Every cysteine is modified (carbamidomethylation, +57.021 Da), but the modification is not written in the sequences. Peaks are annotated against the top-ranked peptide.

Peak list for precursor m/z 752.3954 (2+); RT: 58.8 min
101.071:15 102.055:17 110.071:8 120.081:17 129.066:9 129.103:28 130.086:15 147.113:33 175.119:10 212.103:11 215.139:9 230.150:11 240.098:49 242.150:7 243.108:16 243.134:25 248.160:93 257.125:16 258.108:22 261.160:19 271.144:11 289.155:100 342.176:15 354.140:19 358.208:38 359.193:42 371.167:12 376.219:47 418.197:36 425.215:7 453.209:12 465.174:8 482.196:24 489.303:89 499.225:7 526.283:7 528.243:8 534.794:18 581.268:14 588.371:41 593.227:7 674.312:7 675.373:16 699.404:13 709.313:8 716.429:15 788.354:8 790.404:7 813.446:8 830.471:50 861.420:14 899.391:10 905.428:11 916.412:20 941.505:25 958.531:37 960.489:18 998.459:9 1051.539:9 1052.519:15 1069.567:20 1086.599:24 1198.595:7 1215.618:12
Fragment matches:
147.113	y1 +K
248.160	y2 +T
376.219	y3 +Q
489.303	y4 +L
588.371	y5 +V
716.429	y6 +Q
830.471	y7 +N
958.531	y8 +Q
289.155	b2 +(fo)-FL
418.197	b3 +E
674.312	b5 +QQ
788.354	b6 +N
916.412	b7 +Q
129.103	y1-H2O
130.086	y1-NH3
230.150	y2-H2O
358.208	y3-H2O
359.193	y3-NH3
699.404	y6-NH3
813.446	y7-NH3
941.505	y8-NH3
1069.567	y9-NH3
534.794	y9-H2O++
1198.595	y10-NH3
271.144	b2-H2O
528.243	b4-H2O
899.391	b7-NH3
998.459	b8-NH3
261.160	a2
215.139	internal LE-CO
240.098	internal EQ-H2O
242.150	internal LQ
243.108	internal QN
243.134	internal LE
257.125	internal QQ
258.108	internal EQ
342.176	internal NQV
371.167	internal QQN
499.225	internal QQNQ
101.071	imm(Q)
102.055	imm(E)
120.081	imm(F)
Candidate: (fo)-FLEQQNQVLQTK
Match probability: 55%
Lower-ranked matches: something unlisted 45%
Measured neutral mass: 1502.776 Da

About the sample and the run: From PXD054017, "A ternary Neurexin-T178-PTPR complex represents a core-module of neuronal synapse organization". Organisms in this study: Mus musculus and Rattus norvegicus. Proteins were proteolysed with trypsin.